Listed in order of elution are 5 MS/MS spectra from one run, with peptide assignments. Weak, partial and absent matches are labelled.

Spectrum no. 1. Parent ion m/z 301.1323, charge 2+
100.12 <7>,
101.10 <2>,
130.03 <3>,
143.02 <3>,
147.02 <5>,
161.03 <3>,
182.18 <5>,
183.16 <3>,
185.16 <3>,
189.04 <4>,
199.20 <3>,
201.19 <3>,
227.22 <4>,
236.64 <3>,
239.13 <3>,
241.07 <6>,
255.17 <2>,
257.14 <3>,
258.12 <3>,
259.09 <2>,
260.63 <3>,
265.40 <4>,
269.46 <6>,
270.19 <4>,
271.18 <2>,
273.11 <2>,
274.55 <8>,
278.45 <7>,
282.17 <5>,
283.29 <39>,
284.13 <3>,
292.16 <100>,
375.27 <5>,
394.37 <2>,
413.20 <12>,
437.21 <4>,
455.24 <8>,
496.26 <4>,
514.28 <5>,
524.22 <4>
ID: no peptide assigned

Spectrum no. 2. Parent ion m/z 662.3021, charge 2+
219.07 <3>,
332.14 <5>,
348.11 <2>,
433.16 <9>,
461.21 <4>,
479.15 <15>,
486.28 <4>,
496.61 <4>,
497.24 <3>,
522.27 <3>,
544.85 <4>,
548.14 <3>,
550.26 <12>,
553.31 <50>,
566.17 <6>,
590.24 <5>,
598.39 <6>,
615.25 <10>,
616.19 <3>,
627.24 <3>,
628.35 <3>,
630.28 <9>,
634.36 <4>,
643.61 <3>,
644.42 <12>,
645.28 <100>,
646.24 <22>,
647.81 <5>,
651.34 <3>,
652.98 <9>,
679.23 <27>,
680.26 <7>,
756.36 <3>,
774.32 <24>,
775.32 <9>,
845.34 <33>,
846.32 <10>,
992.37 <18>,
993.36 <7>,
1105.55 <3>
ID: AFIM(ox)AEPDGSNR
Conf.: almost certain
Molecular formula: C55H86N16O20S | Cleavages seen: 7 of 11 | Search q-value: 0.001 | Order taken from the database: A1-F2, G9-R12
Fragment ions:
m/z 219.07: b2
m/z 332.14: b3
m/z 433.16: y4
m/z 461.21: b4-H2O
m/z 479.15: b4
m/z 496.61: y9^2+
m/z 522.27: a5
m/z 548.14: y5
m/z 550.26: b5
m/z 553.31: y10^2+
m/z 627.24: y6-H2O
m/z 645.28: y6
m/z 646.24: y6 M+1
m/z 651.34: a6
m/z 652.98: precursor-H2O^2+
m/z 679.23: b6
m/z 680.26: b6 M+1
m/z 756.36: y7-H2O
m/z 774.32: y7
m/z 775.32: y7 M+1
m/z 845.34: y8
m/z 846.32: y8 M+1
m/z 992.37: y9
m/z 993.36: y9 M+1
m/z 1105.55: y10

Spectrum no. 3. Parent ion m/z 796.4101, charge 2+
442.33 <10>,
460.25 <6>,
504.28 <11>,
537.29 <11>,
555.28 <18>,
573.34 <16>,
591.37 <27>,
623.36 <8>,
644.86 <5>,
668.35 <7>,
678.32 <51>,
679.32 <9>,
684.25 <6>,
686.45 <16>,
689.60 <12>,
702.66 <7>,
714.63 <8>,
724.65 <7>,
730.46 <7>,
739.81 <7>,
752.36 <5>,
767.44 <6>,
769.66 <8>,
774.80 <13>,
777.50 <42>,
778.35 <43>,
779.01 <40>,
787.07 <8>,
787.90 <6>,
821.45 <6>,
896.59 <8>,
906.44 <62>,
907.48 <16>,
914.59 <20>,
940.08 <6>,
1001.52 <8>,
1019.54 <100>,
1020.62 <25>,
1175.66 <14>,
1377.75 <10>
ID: ITSDGVIEVSSTLDR
Conf.: almost certain
Molecular formula: C66H114N18O27 | Cleavages seen: 9 of 14 | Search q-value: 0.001 | Order taken from the database: S3-D4, G5-V6, T12-R15
Fragment ions:
m/z 504.28: y4
m/z 555.28: b6-H2O
m/z 573.34: b6
m/z 591.37: y5
m/z 668.35: b7-H2O
m/z 678.32: y6
m/z 679.32: y6 M+1
m/z 686.45: b7
m/z 689.60: y13^2+
m/z 739.81: y14^2+
m/z 777.50: y7
m/z 896.59: b9-H2O
m/z 906.44: y8
m/z 907.48: y8 M+1
m/z 914.59: b9
m/z 1001.52: b10
m/z 1019.54: y9
m/z 1020.62: y9 M+1
m/z 1175.66: y11
m/z 1377.75: y13

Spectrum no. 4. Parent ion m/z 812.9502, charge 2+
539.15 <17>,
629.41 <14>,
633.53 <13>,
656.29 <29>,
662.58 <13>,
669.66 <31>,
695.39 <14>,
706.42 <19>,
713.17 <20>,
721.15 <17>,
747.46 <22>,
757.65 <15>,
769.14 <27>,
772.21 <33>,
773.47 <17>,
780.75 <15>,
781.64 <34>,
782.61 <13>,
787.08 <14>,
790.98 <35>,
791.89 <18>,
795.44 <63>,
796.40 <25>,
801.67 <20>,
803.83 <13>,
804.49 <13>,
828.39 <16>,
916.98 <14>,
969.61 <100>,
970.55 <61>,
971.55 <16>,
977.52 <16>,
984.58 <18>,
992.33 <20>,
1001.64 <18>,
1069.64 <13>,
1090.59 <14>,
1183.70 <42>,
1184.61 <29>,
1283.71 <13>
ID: unassigned

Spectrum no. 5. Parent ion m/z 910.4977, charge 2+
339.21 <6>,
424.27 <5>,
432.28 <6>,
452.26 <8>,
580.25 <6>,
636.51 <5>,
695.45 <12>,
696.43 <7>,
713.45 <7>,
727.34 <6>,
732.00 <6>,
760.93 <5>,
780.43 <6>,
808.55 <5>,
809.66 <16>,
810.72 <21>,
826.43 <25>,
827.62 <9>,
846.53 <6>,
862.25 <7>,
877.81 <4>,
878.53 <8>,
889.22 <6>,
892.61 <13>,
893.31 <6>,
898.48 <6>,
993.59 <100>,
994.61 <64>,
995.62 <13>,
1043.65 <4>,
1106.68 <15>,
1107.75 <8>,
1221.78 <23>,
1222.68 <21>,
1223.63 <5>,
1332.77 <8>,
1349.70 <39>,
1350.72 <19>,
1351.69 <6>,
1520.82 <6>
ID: no reliable match

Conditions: Biological source: Sus scrofa domesticus. Recorded for this sample: strain: German landrace; material: feces; health: healthy; time: day 30; extract: TRIzol protein extract, in-gel tryptic digest; fraction: gel slice 03. Protease used: trypsin. Acquisition: CID on LTQ Orbitrap Velos. The fragment scans are low resolution (about ±0.5 m/z).